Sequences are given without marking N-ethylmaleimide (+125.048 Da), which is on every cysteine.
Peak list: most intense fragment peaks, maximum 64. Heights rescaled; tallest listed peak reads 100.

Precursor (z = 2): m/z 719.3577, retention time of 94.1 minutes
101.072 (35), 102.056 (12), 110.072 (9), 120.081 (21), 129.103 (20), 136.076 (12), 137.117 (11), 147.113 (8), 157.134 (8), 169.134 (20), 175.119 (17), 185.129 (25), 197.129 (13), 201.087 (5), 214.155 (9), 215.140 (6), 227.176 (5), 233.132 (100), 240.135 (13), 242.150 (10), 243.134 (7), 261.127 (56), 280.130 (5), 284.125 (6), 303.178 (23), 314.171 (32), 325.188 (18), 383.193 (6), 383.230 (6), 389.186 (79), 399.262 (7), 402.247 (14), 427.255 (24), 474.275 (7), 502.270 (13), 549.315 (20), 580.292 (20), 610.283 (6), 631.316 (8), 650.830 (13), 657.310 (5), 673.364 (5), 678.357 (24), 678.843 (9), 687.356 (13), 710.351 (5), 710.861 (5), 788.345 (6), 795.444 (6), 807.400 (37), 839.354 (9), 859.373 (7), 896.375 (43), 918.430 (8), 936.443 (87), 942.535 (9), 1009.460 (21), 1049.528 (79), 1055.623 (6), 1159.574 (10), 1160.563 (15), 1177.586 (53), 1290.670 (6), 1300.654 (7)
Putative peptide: M[Oxidation]LQIEEEFVQR 99%
PTMs: oxidation on M1
Formula: C62H100N16O21S
Intensity explained: 68%
Protein match: T-complex protein 1 subunit gamma (CCT3, P48605)
Order taken from the database: none
Peak identities: 175.119 (y1 +R); 303.178 (y2 +Q); 402.247 (y3 +V); 549.315 (y4 +F); 678.357 (y5 +E); 807.400 (y6 +E); 936.443 (y7 +E); 1049.528 (y8 +I); 1177.586 (y9 +Q); 1290.670 (y10 +L); 261.127 (b2 +M[Oxidation]L); 389.186 (b3 +Q); 502.270 (b4 +I); 631.316 (b5 +E); 918.430 (y7-H2O); 1159.574 (y9-H2O); 1160.563 (y9-NH3); 580.292 (y9-H2O++); 197.129 (b2-CH4SO); 325.188 (b3-CH4SO); 233.132 (a2); 474.275 (a4); 687.356 (p-CH4SO++); 710.351 (p-H2O++); 214.155 (internal-LQ-CO); 215.140 (internal-IE-CO); 242.150 (internal-LQ); 243.134 (internal-IE); 101.072 (Imm-Q); 102.056 (Imm-E); 120.081 (Imm-F)

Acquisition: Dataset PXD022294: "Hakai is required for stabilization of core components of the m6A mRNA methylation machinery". The sample was taken from Drosophila melanogaster. Enzyme used for proteolysis: trypsin. MS/MS on Q Exactive Plus, fragmentation by HCD.